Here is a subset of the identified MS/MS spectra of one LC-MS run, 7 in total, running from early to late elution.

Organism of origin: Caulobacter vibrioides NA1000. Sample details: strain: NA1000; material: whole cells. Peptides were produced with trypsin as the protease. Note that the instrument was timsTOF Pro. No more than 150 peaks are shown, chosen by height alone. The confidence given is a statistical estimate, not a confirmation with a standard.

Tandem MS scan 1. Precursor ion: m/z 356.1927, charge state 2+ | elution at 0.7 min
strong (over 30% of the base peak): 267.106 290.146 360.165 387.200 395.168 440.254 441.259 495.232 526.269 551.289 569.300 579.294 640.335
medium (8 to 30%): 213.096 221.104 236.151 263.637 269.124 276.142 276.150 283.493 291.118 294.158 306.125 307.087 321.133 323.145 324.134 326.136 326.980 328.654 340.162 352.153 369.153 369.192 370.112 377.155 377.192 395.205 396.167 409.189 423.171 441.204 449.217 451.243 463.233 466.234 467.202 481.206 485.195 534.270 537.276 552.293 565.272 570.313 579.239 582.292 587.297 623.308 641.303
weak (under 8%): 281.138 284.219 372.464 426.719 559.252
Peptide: AAEHGVK
Confidence: probable
Next best: nothing close
Formula: C30H50N10O10
Matched intensity: 18%
Backbone bonds with an ion: 5 of 6
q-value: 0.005
What each peak is:
m/z 569.300: y5
m/z 440.254: y4
m/z 640.335: y6
m/z 551.289: y5-H2O
m/z 565.272: b6
m/z 623.308: y6-NH3
m/z 537.276: a6
m/z 276.150: y5-H2O++
m/z 409.189: b4

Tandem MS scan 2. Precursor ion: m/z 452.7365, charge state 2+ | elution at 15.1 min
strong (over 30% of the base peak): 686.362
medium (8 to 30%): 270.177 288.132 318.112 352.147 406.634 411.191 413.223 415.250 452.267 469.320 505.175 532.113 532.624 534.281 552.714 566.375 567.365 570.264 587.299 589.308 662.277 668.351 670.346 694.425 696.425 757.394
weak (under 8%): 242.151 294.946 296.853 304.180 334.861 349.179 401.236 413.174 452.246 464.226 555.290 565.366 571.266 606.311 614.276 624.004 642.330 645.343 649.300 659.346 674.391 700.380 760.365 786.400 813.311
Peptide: FAVSSTHR
Confidence: probable
Next best: nothing close
Formula: C39H61N13O12
Matched intensity: 29%
Backbone bonds with an ion: 4 of 7
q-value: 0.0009
What each peak is:
m/z 686.362: y6
m/z 757.394: y7
m/z 587.299: y5
m/z 668.351: y6-H2O
m/z 570.264: y5-NH3
m/z 413.223: y3
m/z 571.266: y5-NH3 M+1

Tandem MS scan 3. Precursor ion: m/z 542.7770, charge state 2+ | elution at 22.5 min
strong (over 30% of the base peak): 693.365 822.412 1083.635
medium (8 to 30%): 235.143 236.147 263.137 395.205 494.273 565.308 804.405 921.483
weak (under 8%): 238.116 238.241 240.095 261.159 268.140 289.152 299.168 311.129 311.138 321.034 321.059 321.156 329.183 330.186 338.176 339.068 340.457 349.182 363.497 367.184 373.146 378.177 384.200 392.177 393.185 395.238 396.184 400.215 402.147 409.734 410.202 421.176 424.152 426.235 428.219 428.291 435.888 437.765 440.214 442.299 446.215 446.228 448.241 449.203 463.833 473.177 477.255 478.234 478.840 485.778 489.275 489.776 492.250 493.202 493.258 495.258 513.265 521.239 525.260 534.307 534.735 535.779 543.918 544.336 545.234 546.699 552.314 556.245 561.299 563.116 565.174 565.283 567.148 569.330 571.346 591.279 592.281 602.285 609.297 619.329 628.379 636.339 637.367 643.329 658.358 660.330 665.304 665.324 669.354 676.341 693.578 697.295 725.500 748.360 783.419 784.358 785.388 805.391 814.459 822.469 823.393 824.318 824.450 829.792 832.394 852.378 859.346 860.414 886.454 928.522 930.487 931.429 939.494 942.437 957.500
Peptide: YVEGAAVGYR
Confidence: secure
Next best: nothing close
Formula: C49H73N13O15
Matched intensity: 56%
Backbone bonds with an ion: 8 of 9
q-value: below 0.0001
What each peak is:
m/z 822.412: y8
m/z 693.365: y7
m/z 565.308: y5
m/z 395.205: y3
m/z 235.143: a2
m/z 921.483: y9
m/z 804.405: y8-H2O
m/z 494.273: y4
m/z 263.137: b2
m/z 636.339: y6
m/z 477.255: y4-NH3
m/z 449.203: b4
m/z 378.177: y3-NH3
m/z 321.156: y2-NH3
m/z 591.279: b6
m/z 392.177: b3
m/z 676.341: y7-NH3
m/z 805.391: y8-NH3
m/z 619.329: y6-NH3
m/z 338.176: y2

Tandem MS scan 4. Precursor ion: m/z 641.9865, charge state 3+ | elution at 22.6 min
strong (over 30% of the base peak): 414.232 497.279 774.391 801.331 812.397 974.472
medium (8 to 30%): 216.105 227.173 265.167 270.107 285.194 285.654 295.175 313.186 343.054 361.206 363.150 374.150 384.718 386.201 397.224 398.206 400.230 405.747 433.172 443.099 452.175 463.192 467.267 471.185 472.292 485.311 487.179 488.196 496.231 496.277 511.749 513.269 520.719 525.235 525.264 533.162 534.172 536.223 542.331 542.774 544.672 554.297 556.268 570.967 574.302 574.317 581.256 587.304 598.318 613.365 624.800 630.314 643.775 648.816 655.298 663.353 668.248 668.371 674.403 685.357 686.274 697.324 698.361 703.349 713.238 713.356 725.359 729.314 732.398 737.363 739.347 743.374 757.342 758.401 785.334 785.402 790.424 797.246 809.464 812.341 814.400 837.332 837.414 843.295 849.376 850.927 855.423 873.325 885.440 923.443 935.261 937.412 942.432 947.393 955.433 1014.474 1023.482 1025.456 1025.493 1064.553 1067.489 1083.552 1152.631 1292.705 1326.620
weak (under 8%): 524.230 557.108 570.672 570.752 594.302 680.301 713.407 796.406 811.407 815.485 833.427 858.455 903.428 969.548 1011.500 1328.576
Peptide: KADVEVNGPEADTTPGAPR
Confidence: probable
Next best: nothing close
Formula: C80H130N24O31
Matched intensity: 17%
Backbone bonds with an ion: 8 of 18
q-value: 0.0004
What each peak is:
m/z 497.279: y5
m/z 414.232: b4
m/z 400.230: y4
m/z 814.400: y8
m/z 556.268: y11++
m/z 655.298: b13-NH3++
m/z 598.318: y6
m/z 511.749: b10-NH3++
m/z 1014.474: y10
m/z 885.440: y9
m/z 398.206: b8-H2O++
m/z 739.347: b7-NH3
m/z 1326.620: b13
m/z 525.264: b5-H2O

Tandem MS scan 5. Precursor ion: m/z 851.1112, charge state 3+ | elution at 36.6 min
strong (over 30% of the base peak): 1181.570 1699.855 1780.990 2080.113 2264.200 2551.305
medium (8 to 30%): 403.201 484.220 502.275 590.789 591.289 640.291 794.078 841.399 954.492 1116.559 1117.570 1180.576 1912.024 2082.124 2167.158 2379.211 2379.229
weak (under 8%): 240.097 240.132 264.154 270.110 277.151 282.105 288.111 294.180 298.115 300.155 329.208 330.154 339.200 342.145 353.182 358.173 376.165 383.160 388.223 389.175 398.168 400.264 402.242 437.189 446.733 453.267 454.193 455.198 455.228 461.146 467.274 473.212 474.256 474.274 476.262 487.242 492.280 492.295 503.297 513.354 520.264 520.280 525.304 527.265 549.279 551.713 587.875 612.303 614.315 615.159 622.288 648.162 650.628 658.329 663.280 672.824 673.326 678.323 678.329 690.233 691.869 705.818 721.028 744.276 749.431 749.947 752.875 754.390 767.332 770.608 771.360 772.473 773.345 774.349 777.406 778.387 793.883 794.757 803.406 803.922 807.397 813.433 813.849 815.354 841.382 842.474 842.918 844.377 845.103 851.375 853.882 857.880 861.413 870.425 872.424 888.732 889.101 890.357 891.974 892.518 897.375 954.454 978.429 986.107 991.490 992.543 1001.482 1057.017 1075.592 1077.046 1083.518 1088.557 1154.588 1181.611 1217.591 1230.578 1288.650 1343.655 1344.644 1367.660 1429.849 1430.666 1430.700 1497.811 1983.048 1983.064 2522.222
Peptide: ATDPSPAMPGEGEHHNLLALIKPR
Confidence: probable
Next best: nothing close
Formula: C111H179N33O34S
Matched intensity: 42%
Backbone bonds with an ion: 12 of 23
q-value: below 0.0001
What each peak is:
m/z 2264.200: y21
m/z 2551.305: prec
m/z 2080.113: y19
m/z 1780.990: y16
m/z 1180.576: b23-NH3++
m/z 2167.158: y20
m/z 1912.024: y17
m/z 484.220: int(PSPAM)
m/z 2379.229: y22
m/z 640.291: b7
m/z 1983.064: y18
m/z 954.454: b19-H2O++
m/z 400.264: y3
m/z 353.182: int(PSPA)
m/z 587.875: y10++
m/z 513.354: y4
m/z 842.474: y15++
m/z 270.110: b3-H2O
m/z 1181.611: y22-NH3++
m/z 622.288: b7-H2O
m/z 845.103: prec-H2O+++
m/z 454.193: b5-H2O
m/z 612.303: a7
m/z 749.431: y13++
Probable second peptide in the scan: LGVSYPEIYEM(+15.99)QVR/2 at m/z 850.42, with b5 520.280, y4 549.279, y5 678.323, y8 1083.518, y11 1430.666

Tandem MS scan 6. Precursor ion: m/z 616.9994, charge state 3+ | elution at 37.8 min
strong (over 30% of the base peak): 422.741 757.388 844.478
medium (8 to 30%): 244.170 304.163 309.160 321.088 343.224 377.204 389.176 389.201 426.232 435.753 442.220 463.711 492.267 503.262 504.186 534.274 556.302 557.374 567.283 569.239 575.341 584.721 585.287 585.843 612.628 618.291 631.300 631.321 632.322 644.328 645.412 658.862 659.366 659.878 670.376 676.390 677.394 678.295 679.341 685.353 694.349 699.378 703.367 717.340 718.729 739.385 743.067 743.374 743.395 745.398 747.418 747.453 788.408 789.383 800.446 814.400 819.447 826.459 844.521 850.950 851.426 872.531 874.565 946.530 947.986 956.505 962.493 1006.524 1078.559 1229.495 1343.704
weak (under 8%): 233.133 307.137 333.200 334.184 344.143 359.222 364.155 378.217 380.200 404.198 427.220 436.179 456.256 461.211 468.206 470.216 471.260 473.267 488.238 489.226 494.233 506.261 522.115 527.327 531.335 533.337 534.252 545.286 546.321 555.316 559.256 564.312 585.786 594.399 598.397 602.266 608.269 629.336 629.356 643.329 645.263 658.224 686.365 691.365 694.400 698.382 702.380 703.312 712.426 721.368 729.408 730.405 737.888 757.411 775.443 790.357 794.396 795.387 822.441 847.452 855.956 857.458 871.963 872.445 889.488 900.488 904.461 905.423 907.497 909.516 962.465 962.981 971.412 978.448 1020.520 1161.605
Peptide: AMIKPSEFTPATSDLLK
Confidence: secure
Next best: nothing close
Formula: C83H137N19O26S
Matched intensity: 27%
Backbone bonds with an ion: 9 of 16
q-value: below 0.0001
What each peak is:
m/z 844.478: y8
m/z 757.388: b7
m/z 422.741: y8++
m/z 575.341: y5
m/z 747.418: y7
m/z 585.287: int(PATSDL)
m/z 676.390: y6
m/z 677.394: y6 M+1
m/z 694.349: y13-H2O++
m/z 659.366: y6-NH3
m/z 703.367: y13++
m/z 826.459: y8-H2O
m/z 503.262: b9++
m/z 739.385: b7-H2O
m/z 473.267: y9++
m/z 795.387: b15++
m/z 730.405: y7-NH3
m/z 904.461: b8
m/z 889.488: y16++
m/z 729.408: y7-H2O

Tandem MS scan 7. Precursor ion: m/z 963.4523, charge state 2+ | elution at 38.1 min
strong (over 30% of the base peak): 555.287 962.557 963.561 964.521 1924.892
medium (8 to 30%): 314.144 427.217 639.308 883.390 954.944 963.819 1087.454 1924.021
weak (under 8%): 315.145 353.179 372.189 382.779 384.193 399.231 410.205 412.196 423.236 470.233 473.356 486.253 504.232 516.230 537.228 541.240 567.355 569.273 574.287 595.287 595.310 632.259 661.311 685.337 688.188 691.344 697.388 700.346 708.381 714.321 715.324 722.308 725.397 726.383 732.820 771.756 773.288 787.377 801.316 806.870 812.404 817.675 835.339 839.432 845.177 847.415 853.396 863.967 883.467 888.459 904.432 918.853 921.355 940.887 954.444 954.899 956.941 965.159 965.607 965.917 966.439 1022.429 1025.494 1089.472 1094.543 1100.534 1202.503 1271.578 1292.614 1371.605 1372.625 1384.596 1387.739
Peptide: ANQLQGLNGEDFSEFTR
Confidence: probable
Next best: nothing close
Formula: C82H124N24O30
Matched intensity: 20%
Backbone bonds with an ion: 7 of 16
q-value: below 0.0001
What each peak is:
m/z 555.287: b5
m/z 954.944: prec-NH3++
m/z 314.144: b3
m/z 1087.454: y9
m/z 639.308: y5
m/z 883.390: y7-H2O
m/z 423.236: y3
m/z 725.397: b7
m/z 1371.605: y12
m/z 954.444: prec-H2O++
m/z 595.287: b6-NH3
m/z 410.205: b4-NH3
m/z 806.870: y14++
m/z 315.145: b3 M+1
m/z 839.432: b8
m/z 1025.494: b10